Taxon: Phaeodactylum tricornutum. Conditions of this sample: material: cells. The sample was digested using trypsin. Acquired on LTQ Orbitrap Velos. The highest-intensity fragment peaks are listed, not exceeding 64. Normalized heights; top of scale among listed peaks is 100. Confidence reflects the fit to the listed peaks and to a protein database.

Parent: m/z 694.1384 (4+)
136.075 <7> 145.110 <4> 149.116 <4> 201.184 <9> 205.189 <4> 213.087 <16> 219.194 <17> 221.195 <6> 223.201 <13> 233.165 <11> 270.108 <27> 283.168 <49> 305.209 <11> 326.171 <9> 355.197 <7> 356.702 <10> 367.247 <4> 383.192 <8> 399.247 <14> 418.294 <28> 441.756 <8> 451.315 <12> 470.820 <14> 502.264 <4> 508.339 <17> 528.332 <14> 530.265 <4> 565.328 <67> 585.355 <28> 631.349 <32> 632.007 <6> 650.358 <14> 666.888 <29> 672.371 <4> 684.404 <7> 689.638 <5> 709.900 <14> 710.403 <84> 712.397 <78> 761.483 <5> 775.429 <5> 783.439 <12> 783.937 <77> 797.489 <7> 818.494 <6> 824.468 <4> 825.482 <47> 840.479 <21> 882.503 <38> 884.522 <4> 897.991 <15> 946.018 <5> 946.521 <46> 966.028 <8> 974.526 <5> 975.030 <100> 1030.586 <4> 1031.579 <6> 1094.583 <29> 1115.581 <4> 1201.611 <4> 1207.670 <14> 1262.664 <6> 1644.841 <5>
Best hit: [iTRAQ8plex]-LM[Oxidation]FIGPDLFSYNDK[iTRAQ8plex]GK[iTRAQ8plex], firm, 99%
Formula: C107[13C]21H201N28[15N]3O34S | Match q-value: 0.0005 | Protein match: Uncharacterized protein (PHATRDRAFT_54686, B7G2A6)
Interpreted peaks: 136.075: imm(Y), 213.087: internal-PD, 270.108: internal-GPD, 305.209: cleaved tag, 326.171: internal-PDL, 383.192: internal-IGPD, 418.294: b1, 451.315: y1, 470.820: y3++, 508.339: y2, 528.332: y4++, 565.328: b2, 585.355: y5++, 631.349: y11+++, 650.358: y12+++, 666.888: y6++, 684.404: a3, 689.638: precursor-H2O++++, 710.403: y7++, 712.397: b3, 761.483: b4-CH4SO, 775.429: y8-NH3++, 783.937: y8++, 797.489: a4, 825.482: b4, 840.479: y9++, 882.503: b5, 897.991: y10++, 946.521: y11++, 966.028: y12-H2O++, 975.030: y12++, 1030.586: b7-CH4SO, 1031.579: y13++, 1094.583: b7, 1207.670: b8